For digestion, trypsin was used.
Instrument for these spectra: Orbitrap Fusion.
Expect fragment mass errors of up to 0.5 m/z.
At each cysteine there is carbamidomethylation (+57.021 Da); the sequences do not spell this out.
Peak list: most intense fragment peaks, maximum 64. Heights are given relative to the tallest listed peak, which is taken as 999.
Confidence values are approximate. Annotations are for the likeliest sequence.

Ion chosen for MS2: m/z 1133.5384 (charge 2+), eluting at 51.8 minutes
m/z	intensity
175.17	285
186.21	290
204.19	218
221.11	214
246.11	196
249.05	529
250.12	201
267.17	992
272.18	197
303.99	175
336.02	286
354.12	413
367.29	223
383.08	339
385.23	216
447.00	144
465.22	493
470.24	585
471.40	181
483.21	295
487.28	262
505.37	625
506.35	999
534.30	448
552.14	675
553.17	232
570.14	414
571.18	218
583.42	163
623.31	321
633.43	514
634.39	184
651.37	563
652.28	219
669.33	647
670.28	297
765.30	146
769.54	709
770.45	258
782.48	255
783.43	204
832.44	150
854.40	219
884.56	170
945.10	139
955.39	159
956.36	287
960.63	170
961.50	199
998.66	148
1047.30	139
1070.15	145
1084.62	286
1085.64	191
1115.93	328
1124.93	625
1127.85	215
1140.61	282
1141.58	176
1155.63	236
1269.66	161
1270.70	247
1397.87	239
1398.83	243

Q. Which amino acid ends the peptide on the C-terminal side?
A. Arginine [R].

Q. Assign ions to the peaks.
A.
175.17	y1+ +R
246.11	y2+ +A
383.08	y3+ +H
470.24	y4+ +S
583.42	y5+ +L
769.54	y7+ +SV
884.56	y8+ +D
955.39	y9+ +A
1084.62	y10+ +E
1155.63	y11+ +A
1269.66	y12+ +N
267.17	b2+ +EH
354.12	b3+ +S
483.21	b4+ +E
570.14	b5+ +S
669.33	b6+ +V
782.48	b7+ +I
249.05	b2-H2O+
465.22	b4-H2O+
552.14	b5-H2O+
651.37	b6-H2O+
1124.93	precursor-H2O++
471.40	y4+ isotope
553.17	b5-H2O+ isotope
652.28	b6-H2O+ isotope
670.28	b6+ isotope
770.45	y7+ isotope
1085.64	y10+ isotope

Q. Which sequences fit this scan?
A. EHSESVISGANAEADSVLSHAR [high]

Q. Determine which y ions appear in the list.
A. y1, y2, y3, y4, y5, y7, y8, y9, y10, y11 and y12.

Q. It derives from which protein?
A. Cell division initiation protein (MSMEG_2416, A0QV18), residues 68 to 89.